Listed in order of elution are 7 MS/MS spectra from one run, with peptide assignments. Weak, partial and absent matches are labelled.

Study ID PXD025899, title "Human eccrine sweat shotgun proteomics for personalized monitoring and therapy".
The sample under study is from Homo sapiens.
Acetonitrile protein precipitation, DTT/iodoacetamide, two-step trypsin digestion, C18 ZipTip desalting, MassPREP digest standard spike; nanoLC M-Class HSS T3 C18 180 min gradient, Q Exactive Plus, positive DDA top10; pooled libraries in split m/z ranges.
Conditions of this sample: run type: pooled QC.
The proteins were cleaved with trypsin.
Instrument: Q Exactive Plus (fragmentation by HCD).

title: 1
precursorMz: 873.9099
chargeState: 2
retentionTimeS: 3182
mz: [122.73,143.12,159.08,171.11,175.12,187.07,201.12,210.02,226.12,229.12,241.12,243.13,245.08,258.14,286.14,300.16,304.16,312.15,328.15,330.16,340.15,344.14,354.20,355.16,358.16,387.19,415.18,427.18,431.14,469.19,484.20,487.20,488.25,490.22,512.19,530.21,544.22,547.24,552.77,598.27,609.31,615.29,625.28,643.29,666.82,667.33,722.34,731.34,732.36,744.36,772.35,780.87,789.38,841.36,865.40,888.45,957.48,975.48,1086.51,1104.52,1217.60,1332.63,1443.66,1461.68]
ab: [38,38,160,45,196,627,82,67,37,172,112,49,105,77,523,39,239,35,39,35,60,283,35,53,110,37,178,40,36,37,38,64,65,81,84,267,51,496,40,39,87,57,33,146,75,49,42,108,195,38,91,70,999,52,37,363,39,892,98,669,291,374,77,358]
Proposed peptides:
#1 DAVEDLESVGK(cam)GGEER: 75%
Observed mass: 1745.805 Da
Fragment annotation: 143.12: int(AV-CO), 159.08: a2, 171.11: int(AV), 175.12: y1, 187.07: b2, 201.12: int(VE-CO), 229.12: int(VE), 243.13: int(LE), 245.08: int(ED), 258.14: a3, 286.14: b3, 300.16: int(AVE), 304.16: y2, 312.15: int(LES-H2O), 330.16: int(LES), 340.15: int(EDL-H2O), 344.14: int(VED), 358.16: int(EDL), 387.19: a4, 415.18: b4, 487.20: int(EDLE), 488.25: y9^2+, 490.22: y4, 512.19: b5-H2O, 530.21: b5, 547.24: y5, 552.77: y10^2+, 609.31: y11^2+, 615.29: a6, 625.28: b6-H2O, 643.29: b6, 666.82: y12^2+, 731.34: y13^2+, 732.36: y6, 780.87: y14^2+, 789.38: y7, 841.36: b8-H2O, 865.40: precursor-NH3^2+, 888.45: y8, 957.48: y9-H2O, 975.48: y9, 1086.51: y10-H2O, 1104.52: y10, 1217.60: y11, 1332.63: y12, 1443.66: b14, 1461.68: y13

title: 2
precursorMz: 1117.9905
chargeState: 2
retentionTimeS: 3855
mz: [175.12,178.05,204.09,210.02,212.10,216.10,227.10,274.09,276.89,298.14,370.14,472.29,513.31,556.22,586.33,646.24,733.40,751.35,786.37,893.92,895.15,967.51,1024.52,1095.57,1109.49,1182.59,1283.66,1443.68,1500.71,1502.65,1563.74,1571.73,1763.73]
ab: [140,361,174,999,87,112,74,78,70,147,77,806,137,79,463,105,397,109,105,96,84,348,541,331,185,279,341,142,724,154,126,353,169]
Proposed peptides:
#1 EFGDNTAGC(cam)TSAGPHFNPLSR: 90%
Elemental formula: C94H139N29O33S; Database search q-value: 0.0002; Observed mass: 2233.966 Da; Cleavage: one end was not made by the enzyme
Fragment annotation: 175.12: y1, 212.10: int(NP), 216.10: int(NT), 472.29: y4, 586.33: y5, 646.24: b6-H2O, 733.40: y6, 786.37: y15^2+, 893.92: y17^2+, 967.51: y8, 1024.52: y9, 1095.57: y10, 1109.49: precursor-NH3^2+, 1182.59: y11, 1283.66: y12, 1443.68: y13, 1500.71: y14, 1571.73: y15, 1763.73: b17

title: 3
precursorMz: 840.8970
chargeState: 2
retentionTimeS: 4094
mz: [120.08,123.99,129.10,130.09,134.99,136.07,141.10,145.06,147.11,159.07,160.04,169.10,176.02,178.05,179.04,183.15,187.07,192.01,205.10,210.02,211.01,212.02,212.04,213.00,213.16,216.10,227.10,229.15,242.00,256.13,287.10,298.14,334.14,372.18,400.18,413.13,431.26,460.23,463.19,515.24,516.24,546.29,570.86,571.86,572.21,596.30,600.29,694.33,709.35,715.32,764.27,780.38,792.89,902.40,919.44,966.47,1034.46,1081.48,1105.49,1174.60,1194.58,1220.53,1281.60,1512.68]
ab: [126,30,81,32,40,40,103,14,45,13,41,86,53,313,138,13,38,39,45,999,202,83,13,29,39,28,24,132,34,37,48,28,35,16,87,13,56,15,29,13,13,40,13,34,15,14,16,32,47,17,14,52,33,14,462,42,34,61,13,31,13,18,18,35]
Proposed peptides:
#1 PASGSSIDWAYDNGIK: 99%
Elemental formula: C74H109N19O26; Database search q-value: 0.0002; Observed mass: 1679.779 Da; Cleavage: one end was not made by the enzyme
Fragment annotation: 129.10: y1-H2O, 130.09: y1-NH3, 136.07: imm Y, 141.10: a2, 147.11: y1, 169.10: b2, 256.13: b3, 372.18: a5, 400.18: b5, 431.26: y4, 546.29: y5, 709.35: y6, 715.32: b8, 780.38: y7, 966.47: y8, 1081.48: y9, 1194.58: y10, 1281.60: y11, 1512.68: y14

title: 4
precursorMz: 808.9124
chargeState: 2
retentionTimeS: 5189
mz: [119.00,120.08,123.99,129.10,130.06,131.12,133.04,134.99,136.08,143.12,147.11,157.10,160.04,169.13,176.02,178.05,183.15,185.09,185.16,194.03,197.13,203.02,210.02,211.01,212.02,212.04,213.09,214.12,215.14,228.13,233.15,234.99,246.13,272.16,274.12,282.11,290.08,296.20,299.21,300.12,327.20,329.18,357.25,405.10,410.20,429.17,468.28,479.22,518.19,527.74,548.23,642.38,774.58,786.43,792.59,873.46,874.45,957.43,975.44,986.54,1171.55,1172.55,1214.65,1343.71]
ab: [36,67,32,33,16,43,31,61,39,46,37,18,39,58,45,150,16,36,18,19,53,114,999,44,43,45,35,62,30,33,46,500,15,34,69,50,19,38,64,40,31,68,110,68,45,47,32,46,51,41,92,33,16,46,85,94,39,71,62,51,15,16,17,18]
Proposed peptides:
#1 LC(cam)EDLLSSVDQPLK: 90%
Elemental formula: C69H117N17O25S; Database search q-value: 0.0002; Observed mass: 1615.810 Da; Cleavage: one end was not made by the enzyme
Fragment annotation: 129.10: y1-H2O, 133.04: imm C(cam), 147.11: y1, 246.13: a2, 274.12: b2, 357.25: y3, 468.28: y4-NH3, 518.19: b4, 786.43: y7, 873.46: y8, 986.54: y9, 1214.65: y11, 1343.71: y12

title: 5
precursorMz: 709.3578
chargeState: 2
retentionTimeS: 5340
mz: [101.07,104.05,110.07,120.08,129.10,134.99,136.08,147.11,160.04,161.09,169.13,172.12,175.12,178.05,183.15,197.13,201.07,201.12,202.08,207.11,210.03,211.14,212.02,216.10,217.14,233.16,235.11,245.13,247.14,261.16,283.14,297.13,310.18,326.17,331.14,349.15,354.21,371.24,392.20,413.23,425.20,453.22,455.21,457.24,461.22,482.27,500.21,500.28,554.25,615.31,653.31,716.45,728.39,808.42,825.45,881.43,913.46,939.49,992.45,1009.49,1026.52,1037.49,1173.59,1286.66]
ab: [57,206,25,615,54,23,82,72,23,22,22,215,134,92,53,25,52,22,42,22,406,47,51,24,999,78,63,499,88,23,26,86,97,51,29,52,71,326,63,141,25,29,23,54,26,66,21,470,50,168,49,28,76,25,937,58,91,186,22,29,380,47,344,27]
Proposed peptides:
#1 MLFSNPLDEPVR: 99%
Elemental formula: C63H100N16O19S; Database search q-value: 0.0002; Observed mass: 1416.701 Da; Cleavage: one end was not made by the enzyme
Fragment annotation: 104.05: imm M, 120.08: imm F, 169.13: int(PV-CO), 175.12: y1, 183.15: int(PL-CO), 197.13: int(PV), 202.08: int(SN), 207.11: int(FS-CO), 211.14: int(PL), 217.14: a2, 233.16: int(LF-CO), 235.11: int(FS), 245.13: b2, 261.16: int(LF), 326.17: int(PLD), 331.14: int(FSN-H2O), 349.15: int(FSN), 354.21: y3-NH3, 371.24: y3, 392.20: b3, 413.23: y7^2+, 455.21: int(PLDE), 461.22: b4-H2O, 482.27: y4-H2O, 500.28: y4, 615.31: y5, 728.39: y6, 808.42: y7-NH3, 825.45: y7, 939.49: y8, 1009.49: y9-NH3, 1026.52: y9, 1173.59: y10

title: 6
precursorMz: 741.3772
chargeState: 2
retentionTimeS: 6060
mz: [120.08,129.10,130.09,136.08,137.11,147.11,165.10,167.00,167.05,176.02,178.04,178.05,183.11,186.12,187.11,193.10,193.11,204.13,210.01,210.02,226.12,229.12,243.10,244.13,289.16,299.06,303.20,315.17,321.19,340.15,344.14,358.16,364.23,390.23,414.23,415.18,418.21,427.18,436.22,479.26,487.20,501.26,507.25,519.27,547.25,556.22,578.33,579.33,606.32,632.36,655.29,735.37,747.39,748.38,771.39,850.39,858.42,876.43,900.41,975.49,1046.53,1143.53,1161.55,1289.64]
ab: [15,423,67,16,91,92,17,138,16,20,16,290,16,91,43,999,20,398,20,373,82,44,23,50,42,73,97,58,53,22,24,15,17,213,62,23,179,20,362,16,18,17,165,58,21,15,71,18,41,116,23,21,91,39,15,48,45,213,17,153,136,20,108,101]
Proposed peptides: none found
Observed mass: 1480.740 Da

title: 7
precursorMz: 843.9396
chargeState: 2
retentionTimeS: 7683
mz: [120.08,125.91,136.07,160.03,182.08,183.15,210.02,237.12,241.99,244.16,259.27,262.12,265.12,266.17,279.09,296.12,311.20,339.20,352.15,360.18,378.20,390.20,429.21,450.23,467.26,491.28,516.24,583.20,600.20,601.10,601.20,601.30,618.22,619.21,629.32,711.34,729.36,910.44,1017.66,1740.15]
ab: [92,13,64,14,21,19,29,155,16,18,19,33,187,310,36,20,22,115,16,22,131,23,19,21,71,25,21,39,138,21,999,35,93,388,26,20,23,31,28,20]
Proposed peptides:
#1 TYLISSIPLQGAFNY: 80%
Observed mass: 1685.865 Da
Fragment annotation: 120.08: imm F, 136.07: imm Y, 182.08: y1, 237.12: a2, 265.12: b2, 279.09: y2-NH3, 296.12: y2, 339.20: int(PLQ), 360.18: b3-H2O, 378.20: b3, 467.26: int(PLQGA), 491.28: b4